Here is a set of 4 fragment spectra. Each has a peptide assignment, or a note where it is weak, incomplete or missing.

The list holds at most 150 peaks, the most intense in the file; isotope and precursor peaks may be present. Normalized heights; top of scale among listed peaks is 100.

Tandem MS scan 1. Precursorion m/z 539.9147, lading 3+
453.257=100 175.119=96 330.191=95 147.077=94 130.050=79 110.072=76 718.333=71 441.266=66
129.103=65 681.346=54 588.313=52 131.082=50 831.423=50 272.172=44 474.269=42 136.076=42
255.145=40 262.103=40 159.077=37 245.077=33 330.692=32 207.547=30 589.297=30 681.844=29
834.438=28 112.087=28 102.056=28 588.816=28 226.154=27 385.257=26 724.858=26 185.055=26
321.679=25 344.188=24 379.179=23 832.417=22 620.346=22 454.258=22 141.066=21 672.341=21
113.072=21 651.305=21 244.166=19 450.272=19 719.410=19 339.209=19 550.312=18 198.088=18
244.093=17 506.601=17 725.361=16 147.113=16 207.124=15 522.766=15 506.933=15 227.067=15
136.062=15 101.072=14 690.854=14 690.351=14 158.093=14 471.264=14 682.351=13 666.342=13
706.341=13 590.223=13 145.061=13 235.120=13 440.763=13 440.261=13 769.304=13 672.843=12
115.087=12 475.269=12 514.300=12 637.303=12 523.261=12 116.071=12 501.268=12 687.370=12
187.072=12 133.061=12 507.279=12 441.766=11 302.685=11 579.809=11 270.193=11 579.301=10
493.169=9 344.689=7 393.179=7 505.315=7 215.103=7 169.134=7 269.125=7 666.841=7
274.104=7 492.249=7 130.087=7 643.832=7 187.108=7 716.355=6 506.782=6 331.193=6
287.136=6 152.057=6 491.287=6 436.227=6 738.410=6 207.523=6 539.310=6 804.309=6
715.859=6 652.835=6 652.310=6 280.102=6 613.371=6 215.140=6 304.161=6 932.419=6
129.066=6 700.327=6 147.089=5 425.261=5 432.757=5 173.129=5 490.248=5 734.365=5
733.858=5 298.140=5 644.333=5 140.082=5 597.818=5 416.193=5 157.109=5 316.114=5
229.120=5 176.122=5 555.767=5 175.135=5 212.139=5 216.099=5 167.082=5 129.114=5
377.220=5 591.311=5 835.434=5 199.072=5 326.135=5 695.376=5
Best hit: ASGEYSRSS[+79.9663]VELPR
Estimated probability: 60%
Lower-ranked matches: ASGEYSRS[+79.9663]SVELPR 25%; ASGEYS[+79.9663]RSSVELPR 10%
Too few site-determining ions to place the modification firmly.
Labelled peaks, assuming the first:
mz,ion
102.056,imm E
112.087,imm R-NH3
129.114,imm R
131.082,a2
136.076,imm Y
141.066,b2-H2O
157.109,y1-H2O
158.093,y1-NH3
159.077,b2
175.119,y1
176.122,y1 M+1
198.088,b3-H2O
216.099,b3
255.145,y2-NH3
272.172,y2
274.104,SGE internal
385.257,y3
506.782,y9-H3PO4++
514.300,y4
555.767,y9++
588.313,y10-H3PO4++
588.816,y10-H3PO4++ M+1
613.371,y5
637.303,y10++
652.835,y11-H3PO4++
681.346,y12-H3PO4++
681.844,y12-H3PO4++ M+1
682.351,y12-H3PO4++ M+2
724.858,y13-H3PO4++
725.361,y13-H3PO4++ M+1

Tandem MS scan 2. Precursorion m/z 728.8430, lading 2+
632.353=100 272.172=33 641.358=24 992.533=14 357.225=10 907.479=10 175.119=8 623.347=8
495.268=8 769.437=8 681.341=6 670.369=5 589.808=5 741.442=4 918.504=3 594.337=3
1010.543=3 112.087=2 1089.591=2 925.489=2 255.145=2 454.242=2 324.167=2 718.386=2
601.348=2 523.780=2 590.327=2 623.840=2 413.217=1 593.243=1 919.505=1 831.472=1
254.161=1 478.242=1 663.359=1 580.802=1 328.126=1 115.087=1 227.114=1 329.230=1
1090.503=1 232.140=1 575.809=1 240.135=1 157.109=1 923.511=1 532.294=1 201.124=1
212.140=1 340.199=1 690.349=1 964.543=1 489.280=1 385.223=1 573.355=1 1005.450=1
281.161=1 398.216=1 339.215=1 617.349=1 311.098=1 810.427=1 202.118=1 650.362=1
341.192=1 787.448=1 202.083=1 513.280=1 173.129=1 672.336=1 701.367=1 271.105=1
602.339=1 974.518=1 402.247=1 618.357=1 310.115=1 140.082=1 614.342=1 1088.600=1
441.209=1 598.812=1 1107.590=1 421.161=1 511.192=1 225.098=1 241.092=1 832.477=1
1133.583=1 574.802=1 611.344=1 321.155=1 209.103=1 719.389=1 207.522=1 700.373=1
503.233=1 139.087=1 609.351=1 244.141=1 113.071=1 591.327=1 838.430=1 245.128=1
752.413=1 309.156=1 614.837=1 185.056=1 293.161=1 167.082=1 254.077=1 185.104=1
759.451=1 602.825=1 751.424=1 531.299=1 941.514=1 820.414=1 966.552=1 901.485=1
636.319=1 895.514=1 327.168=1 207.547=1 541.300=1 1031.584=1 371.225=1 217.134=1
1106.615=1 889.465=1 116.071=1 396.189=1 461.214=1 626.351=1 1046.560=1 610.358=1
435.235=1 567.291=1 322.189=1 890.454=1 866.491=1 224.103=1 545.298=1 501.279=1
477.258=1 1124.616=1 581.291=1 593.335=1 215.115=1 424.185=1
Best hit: S[+79.9663]NSGLSLQTSGIGR
Estimated probability: 60%
Lower-ranked matches: SNS[+79.9663]GLSLQTSGIGR 25%; SNSGLS[+79.9663]LQTSGIGR 5%
Too few site-determining ions to place the modification firmly.
Labelled peaks, assuming the first:
mz,ion
112.087,imm R-NH3
157.109,y1-H2O
175.119,y1
215.115,y2-NH3
232.140,y2
271.105,b3-H3PO4
328.126,b4-H3PO4
385.223,y4-NH3
402.247,y4
441.209,b5-H3PO4
489.280,y5
590.327,y6
591.327,y6 M+1
700.373,y7-H2O
701.367,y7-NH3
718.386,y7
719.389,y7 M+1
831.472,y8
832.477,y8 M+1
901.485,y9-NH3
918.504,y9
919.505,y9 M+1
1031.584,y10
1088.600,y11

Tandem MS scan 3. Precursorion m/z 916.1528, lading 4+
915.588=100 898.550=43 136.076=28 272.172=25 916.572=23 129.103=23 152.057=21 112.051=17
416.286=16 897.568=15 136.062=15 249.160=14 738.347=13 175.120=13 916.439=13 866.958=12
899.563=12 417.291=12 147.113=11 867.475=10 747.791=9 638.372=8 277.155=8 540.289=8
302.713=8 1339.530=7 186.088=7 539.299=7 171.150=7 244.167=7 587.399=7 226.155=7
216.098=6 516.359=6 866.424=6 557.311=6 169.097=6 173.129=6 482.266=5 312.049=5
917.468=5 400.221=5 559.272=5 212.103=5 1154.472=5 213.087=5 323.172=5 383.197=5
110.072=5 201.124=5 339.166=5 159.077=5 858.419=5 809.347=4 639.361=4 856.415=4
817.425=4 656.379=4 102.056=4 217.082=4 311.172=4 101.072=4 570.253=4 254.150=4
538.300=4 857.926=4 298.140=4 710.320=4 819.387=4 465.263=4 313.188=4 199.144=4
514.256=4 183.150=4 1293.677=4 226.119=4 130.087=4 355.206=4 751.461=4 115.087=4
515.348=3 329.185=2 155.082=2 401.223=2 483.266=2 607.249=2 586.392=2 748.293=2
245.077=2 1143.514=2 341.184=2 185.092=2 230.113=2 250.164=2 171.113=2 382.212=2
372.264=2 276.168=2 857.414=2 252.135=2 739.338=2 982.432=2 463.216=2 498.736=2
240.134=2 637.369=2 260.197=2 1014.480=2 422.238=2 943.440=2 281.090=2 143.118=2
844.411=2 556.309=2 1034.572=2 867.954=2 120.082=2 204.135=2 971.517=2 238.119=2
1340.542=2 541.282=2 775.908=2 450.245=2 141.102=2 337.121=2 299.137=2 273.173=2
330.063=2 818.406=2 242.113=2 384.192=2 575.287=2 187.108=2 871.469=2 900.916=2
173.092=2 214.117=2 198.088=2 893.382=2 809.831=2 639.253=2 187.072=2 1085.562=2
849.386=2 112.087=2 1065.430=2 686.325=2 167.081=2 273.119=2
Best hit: KATEEPAESAETVDTMDTTADADAAAAS[+79.9663]SDEKPKK
Estimated probability: 25%
Lower-ranked matches: KATEEPAESAETVDTMDTTADADAAAASS[+79.9663]DEKPKK 25%; anything else 50%
Too few site-determining ions to place the modification firmly.
Labelled peaks, assuming the first:
mz,ion
102.056,imm E
129.103,y1-H2O
130.087,y1-NH3
147.113,y1
372.264,y3
463.216,b9-H2O++
498.736,b10-H2O++
557.311,y11-H3PO4++
559.272,b5
856.415,b8
857.414,b8 M+1
943.440,b9
971.517,y9-H3PO4
1014.480,b10
1143.514,b11

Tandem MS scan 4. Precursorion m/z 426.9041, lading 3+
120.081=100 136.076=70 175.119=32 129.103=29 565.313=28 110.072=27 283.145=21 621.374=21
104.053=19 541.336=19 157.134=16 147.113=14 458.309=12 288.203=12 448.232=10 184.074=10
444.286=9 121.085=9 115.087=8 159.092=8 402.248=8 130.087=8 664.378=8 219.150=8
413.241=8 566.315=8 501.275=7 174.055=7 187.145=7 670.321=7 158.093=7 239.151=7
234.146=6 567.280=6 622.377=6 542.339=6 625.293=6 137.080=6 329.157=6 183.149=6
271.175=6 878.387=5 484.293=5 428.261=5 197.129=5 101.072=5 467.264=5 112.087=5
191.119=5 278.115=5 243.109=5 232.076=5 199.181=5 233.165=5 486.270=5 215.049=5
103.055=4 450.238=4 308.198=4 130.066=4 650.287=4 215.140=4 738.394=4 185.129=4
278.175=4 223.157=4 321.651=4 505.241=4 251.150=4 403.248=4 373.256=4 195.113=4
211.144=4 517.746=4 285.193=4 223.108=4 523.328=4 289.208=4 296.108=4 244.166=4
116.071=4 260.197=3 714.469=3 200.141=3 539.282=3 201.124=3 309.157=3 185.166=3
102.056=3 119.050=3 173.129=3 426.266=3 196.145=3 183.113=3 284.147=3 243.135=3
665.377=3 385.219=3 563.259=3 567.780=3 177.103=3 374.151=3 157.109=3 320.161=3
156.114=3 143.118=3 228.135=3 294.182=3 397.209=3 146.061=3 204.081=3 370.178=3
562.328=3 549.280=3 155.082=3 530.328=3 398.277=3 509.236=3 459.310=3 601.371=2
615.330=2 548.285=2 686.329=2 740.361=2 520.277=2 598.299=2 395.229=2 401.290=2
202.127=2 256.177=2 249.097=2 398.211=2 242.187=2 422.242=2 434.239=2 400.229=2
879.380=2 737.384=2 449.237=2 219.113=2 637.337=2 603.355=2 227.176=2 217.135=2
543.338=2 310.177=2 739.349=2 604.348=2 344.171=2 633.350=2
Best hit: KINQMVYNLR
Estimated probability: 99%
Lower-ranked matches: none close
Labelled peaks:
mz,ion
101.072,imm Q
104.053,imm M
112.087,imm R-NH3
136.076,imm Y
137.080,imm Y M+1
157.109,y1-H2O
158.093,y1-NH3
175.119,y1
242.187,b2
271.175,y2-NH3
288.203,y2
289.208,y2 M+1
374.151,NQM internal
385.219,y3-NH3
402.248,y3
403.248,y3 M+1
467.264,b4-NH3
484.293,b4
548.285,y4-NH3
565.313,y4
566.315,y4 M+1
598.299,b5-NH3
615.330,b5
664.378,y5
665.377,y5 M+1

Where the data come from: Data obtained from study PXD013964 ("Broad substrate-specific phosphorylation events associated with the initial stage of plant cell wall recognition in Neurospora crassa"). The biological source of the sample is Neurospora crassa. Peptides were generated by digestion with trypsin. Acquisition instrument: Q Exactive.